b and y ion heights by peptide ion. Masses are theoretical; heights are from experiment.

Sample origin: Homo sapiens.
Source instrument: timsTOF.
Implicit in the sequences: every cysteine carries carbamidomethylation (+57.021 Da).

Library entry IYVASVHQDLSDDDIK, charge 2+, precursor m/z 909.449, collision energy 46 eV
{260.197, 903} "y2"
{277.155, 986} "b2"
{375.224, 666} "y3"
{376.223, 672} "b3"
{447.260, 468} "b4"
{490.251, 666} "y4"
{534.292, 320} "b5"
{605.278, 737} "y5"
{633.361, 756} "b6"
{692.310, 320} "y6"
{770.420, 813} "b7"
{805.394, 192} "y7"
{898.478, 378} "b8"
{920.421, 519} "y8"
{1013.505, 525} "b9"
{1048.479, 999} "y9"
{1126.589, 166} "b10"
{1185.538, 557} "y10"
{1284.607, 320} "y11"
{1328.648, 455} "b12"
{1371.639, 282} "y12"
{1442.676, 596} "y13"
{1443.675, 179} "b13"
{1541.744, 230} "y14"
{1558.702, 295} "b14"
{1671.786, 199} "b15"

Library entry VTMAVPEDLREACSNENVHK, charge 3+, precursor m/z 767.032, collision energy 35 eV
{284.172, 210} "y2"
{332.164, 291} "b3"
{383.240, 267} "y3"
{403.201, 999} "b4"
{497.283, 166} "y4"
{502.269, 485} "b5"
{626.326, 170} "y5"
{656.832, 170} "b12(2+)"
{728.365, 409} "b7"
{728.852, 239} "y12(2+)"
{740.369, 121} "y6"
{850.886, 210} "y14(2+)"
{899.413, 962} "y15(2+)"
{901.906, 239} "b16(2+)"
{948.947, 510} "y16(2+)"
{984.466, 473} "y17(2+)"
{987.431, 162} "y8"
{1049.986, 307} "y18(2+)"
{1076.991, 133} "b19(2+)"
{1100.510, 235} "y19(2+)"

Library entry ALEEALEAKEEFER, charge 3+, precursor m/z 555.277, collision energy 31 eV
{304.162, 730} "y2"
{314.171, 525} "b3"
{443.214, 679} "b4"
{451.230, 538} "y3"
{519.249, 935} "y8(2+)"
{575.791, 807} "y9(2+)"
{580.273, 730} "y4"
{611.309, 999} "y10(2+)"
{675.830, 858} "y11(2+)"
{709.315, 461} "y5"
{740.352, 960} "y12(2+)"
{756.377, 359} "b7"
{796.894, 615} "y13(2+)"
{908.447, 730} "y7"
{1037.490, 666} "y8"
{1150.574, 781} "y9"

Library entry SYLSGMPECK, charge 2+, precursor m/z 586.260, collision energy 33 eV
{251.103, 459} "b2"
{307.143, 252} "y2"
{436.186, 302} "y3"
{451.219, 269} "b4"
{508.240, 218} "b5"
{533.239, 999} "y4"
{664.279, 652} "y5"
{721.301, 551} "y6"
{808.333, 409} "y7"
{921.417, 462} "y8"

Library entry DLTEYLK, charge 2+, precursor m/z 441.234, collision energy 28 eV
{260.197, 639} "y2"
{423.260, 421} "y3"
{552.303, 999} "y4"
{653.350, 360} "y5"
{766.435, 616} "y6"

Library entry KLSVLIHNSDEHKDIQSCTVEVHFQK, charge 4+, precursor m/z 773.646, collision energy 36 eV
{422.240, 528} "y3"
{428.287, 999} "b4"
{443.743, 528} "y7(2+)"
{453.282, 869} "b8(2+)"
{496.798, 528} "b9(2+)"
{541.371, 391} "b5"
{559.299, 311} "y4"
{617.798, 586} "y10(2+)"
{654.455, 500} "b6"
{658.367, 601} "y5"
{687.362, 427} "b12(2+)"
{738.369, 854} "y12(2+)"
{751.410, 232} "b13(2+)"
{787.410, 615} "y6"
{791.514, 876} "b7"
{808.923, 652} "b14(2+)"
{886.478, 376} "y7"
{928.460, 333} "y15(2+)"
{929.495, 890} "b16(2+)"
{973.010, 405} "b17(2+)"
{987.526, 876} "y8"
{992.589, 72} "b9"
{1094.010, 514} "y18(2+)"
{1103.550, 376} "b19(2+)"
{1107.616, 80} "b10"
{1151.032, 203} "y19(2+)"
{1217.605, 340} "b21(2+)"
{1219.561, 239} "y20(2+)"
{1234.589, 340} "y10"
{1267.139, 326} "b22(2+)"
{1362.647, 101} "y11"
{1590.758, 210} "y13"